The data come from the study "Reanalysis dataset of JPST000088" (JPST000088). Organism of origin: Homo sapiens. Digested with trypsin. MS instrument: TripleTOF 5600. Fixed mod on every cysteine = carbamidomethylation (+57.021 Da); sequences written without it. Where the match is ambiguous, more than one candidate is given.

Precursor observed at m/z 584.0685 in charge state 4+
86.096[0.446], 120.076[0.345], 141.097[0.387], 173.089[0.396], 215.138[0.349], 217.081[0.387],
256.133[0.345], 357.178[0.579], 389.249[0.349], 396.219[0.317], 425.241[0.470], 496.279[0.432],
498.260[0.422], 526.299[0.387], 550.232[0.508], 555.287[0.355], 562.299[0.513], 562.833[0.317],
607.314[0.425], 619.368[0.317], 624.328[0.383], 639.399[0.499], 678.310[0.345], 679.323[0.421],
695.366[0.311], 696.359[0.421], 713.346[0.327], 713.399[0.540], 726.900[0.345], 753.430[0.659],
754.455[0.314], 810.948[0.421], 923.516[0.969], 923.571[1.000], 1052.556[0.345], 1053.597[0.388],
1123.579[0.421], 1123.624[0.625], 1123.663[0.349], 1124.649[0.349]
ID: QDLLTAAPASEIAEGLNLHTIR
P(correct): 90%
Lower-ranked matches: none close
Mods: none
Theoretical neutral mass: 2332.2387 Da
Mass error: +2.7 ppm
From protein: ADP-ribosylation factor-like protein 3 (ARL3, P36405)
Protein positions: 128-149
Organism: Homo sapiens
Residues whose order the peaks leave open: Q1-L3, L4-A7, P8-A9, S10-I12, A13-L16, L18-H19, T20-R22
Matched peaks: 753.430 -> y6; 1123.624 -> y10; 357.178 -> b3; 639.399 -> y5; 86.096 -> immonium L/I; 498.260 -> internal PASEI; 696.359 -> b7-NH3; 810.948 -> y15(2+); 624.328 -> b6-H2O; 389.249 -> y3; 726.900 -> y13(2+); 695.366 -> b7-H2O